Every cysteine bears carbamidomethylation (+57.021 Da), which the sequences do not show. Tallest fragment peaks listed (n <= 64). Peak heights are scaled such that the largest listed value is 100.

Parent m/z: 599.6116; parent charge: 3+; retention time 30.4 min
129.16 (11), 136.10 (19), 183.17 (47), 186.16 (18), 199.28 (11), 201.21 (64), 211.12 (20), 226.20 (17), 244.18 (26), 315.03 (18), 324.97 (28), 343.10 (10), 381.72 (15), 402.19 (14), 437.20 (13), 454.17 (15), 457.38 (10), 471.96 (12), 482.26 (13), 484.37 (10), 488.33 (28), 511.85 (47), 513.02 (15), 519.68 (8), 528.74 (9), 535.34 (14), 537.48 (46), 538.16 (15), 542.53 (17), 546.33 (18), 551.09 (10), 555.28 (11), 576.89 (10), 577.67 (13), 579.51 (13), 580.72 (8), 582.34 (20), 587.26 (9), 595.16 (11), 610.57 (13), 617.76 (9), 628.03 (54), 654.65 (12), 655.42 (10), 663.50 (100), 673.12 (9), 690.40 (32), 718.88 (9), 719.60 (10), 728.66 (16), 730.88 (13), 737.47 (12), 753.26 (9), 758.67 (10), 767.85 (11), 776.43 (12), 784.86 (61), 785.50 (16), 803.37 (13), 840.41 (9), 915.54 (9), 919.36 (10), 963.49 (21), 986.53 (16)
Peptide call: EVNEAYQCLSDGQKR (very high)
PTMs: only the fixed ones; Theoretical neutral mass: 1795.8159 Da; Bonds covered: 9 of 14; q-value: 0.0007; Species: Methylorubrum extorquens; Observed mass: 1795.813 Da
Interpreted peaks:
  488.33 y4
  690.40 y6 +SD
  803.37 y7 +L
  402.19 y7^2
  963.49 y8 +C
  482.26 y8^2
  546.33 y9^2 +Q
  628.03 y10^2 +Y
  663.50 y11^2 +A
  784.86 y13^2 +NE
  343.10 b3 +EVN
  537.48 y9-H2O^2
  211.12 b2-H2O
  454.17 b4-H2O
  201.21 a2
  136.10 imm. Y

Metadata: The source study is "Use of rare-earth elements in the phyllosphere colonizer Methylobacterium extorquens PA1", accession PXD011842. Origin (species): Methylorubrum extorquens PA1. Sample conditions: strain: PA1; material: bacterial cells. Proteins were proteolysed with trypsin. The measurements used Orbitrap Fusion as the mass spectrometer and HCD for fragmentation. The fragment scans are low resolution (about ±0.5 m/z).